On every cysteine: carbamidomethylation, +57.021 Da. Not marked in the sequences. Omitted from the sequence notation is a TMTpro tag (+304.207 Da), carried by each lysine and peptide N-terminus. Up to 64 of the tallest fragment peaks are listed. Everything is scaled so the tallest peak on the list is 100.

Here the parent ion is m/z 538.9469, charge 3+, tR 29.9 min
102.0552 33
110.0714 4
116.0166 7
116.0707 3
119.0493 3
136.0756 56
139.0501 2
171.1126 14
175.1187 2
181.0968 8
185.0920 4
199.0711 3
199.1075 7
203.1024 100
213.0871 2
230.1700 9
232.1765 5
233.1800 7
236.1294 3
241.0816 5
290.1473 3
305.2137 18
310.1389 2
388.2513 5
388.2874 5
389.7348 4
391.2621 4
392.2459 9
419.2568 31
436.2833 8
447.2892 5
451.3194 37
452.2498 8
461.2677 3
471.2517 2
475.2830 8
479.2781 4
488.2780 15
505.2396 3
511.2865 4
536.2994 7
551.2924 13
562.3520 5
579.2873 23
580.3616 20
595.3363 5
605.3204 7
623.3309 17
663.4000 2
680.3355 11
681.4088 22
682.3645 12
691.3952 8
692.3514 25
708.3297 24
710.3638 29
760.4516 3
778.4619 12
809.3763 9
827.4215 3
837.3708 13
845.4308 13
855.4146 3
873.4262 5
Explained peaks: 102.0552 [immonium E] | 305.2137 [cleaved tag] | 389.7348 [y4²⁺] | 391.2621 [a1] | 419.2568 [b1] | 451.3194 [y1] | 551.2924 [a2] | 562.3520 [y2-H2O] | 579.2873 [b2] | 580.3616 [y2] | 663.4000 [y3-H2O] | 680.3355 [a3] | 681.4088 [y3] | 708.3297 [b3] | 760.4516 [y4-H2O] | 778.4619 [y4] | 809.3763 [a4] | 837.3708 [b4]
Putative IDs: {"NCEEPTEK": 0.99}
Calculated mass: 1613.8216 Da | Mass error: -1.7 ppm | Explained intensity: 38% | Bond coverage: 7 of 7 | Precursor neutral mass: 1613.819 Da | Specificity: one end was not made by the enzyme | Order not shown by the fragments: none

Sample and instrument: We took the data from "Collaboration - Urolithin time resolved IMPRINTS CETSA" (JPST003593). The biological material was derived from Homo sapiens. Experimental condition: strain: HEK293; material: cells; fraction: 2. The peptides come from proteins digested with trypsin. MS instrument: Q Exactive | fragmentation: HCD.